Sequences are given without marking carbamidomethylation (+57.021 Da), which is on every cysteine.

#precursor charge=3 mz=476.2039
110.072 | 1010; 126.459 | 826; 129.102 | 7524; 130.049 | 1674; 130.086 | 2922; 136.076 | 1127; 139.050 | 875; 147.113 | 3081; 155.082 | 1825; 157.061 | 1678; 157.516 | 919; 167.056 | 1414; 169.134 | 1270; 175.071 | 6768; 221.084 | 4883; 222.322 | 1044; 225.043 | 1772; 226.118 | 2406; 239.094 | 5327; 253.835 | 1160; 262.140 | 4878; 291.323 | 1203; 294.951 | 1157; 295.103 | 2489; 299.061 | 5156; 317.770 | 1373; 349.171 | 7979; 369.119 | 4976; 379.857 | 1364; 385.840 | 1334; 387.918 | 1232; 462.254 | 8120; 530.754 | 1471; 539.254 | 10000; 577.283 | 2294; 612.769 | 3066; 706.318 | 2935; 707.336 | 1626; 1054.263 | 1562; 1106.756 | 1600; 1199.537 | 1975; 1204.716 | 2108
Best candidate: DSM[+15.9949]GADKEDLSDK 99%
Chemical formula: C55H91N15O27S
Backbone bonds with an ion: 8 of 12
Species: Homo sapiens
Observed mass: 1425.590 Da
Order not fixed by the main ion series: D1-S2, G4-K7
Ions assigned: y1-H2O = 129.102; y1-NH3 = 130.086; y1 = 147.113; a2 = 175.071; y2 = 262.140; y3 = 349.171; y4 = 462.254; y10(2+) = 539.254; y5 = 577.283; y11(2+) = 612.769; y6 = 706.318

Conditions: Sampled organism(s): Homo sapiens. Proteins were subjected to digestion with trypsin. Spectra were acquired by HCD fragmentation.